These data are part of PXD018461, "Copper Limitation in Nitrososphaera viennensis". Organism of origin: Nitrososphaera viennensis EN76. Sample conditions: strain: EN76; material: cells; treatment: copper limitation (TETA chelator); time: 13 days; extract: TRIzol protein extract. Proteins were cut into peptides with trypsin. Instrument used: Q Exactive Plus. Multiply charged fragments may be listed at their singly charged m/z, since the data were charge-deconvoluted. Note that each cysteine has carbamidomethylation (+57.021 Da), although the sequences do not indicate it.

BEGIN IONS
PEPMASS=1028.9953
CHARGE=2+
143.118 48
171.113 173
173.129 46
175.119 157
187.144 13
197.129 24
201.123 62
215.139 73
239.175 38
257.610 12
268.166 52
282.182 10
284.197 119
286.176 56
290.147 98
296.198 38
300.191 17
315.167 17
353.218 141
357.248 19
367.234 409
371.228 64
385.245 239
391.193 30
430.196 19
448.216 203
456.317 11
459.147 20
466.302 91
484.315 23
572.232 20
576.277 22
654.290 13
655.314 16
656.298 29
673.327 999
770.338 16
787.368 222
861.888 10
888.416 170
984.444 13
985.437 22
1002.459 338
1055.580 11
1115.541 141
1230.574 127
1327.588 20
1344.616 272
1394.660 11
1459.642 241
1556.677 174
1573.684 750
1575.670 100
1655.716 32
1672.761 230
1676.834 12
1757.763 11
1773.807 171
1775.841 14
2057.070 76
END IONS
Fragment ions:
  175.119 y1 +R
  290.147 y2 +D
  391.193 y3 +T
  448.216 y4 +G
  576.277 y5 +Q
  673.327 y6 +P
  787.368 y7 +N
  888.416 y8 +T
  1002.459 y9 +N
  1115.541 y10 +L
  1230.574 y11 +D
  1344.616 y12 +N
  1459.642 y13 +D
  1573.684 y14 +N
  1672.761 y15 +V
  1773.807 y16 +T
  171.113 b2 +VA
  284.197 b3 +I
  385.245 b4 +T
  484.315 b5 +V
  655.314 y6-18
  656.298 y6-17
  770.338 y7-17
  984.444 y9-18
  985.437 y9-17
  1327.588 y12-17
  1655.716 y15-17
  367.234 b4-18
  466.302 b5-18
  143.118 a2
  357.248 a4
  456.317 a5
  173.129 int(TV-28)
  187.144 int(IT-28)
  197.129 int(IT-18)
  201.123 int(TV)
  215.139 int(IT)
  268.166 int(AIT-18)
  286.176 int(AIT)
  315.167 int(TVN)
  430.196 int(TVND)
  459.147 int(NDND)
Rank 1: VAITVNDNDLNTNPQGTDR
Confidence: 0.99
Modified residues: none
Molecular formula: C83H137N27O34
Monoisotopic mass: 2055.9821 Da
Precursor error: -3.0 ppm
Share of listed intensity explained: 88%
Cleavages seen: 17 of 18
Protein: Uncharacterized protein (NVIE_016740, A0A060HS03)
Taxon: Nitrososphaera viennensis
Neutral mass: 2055.976 Da
Order taken from the database: V1-A2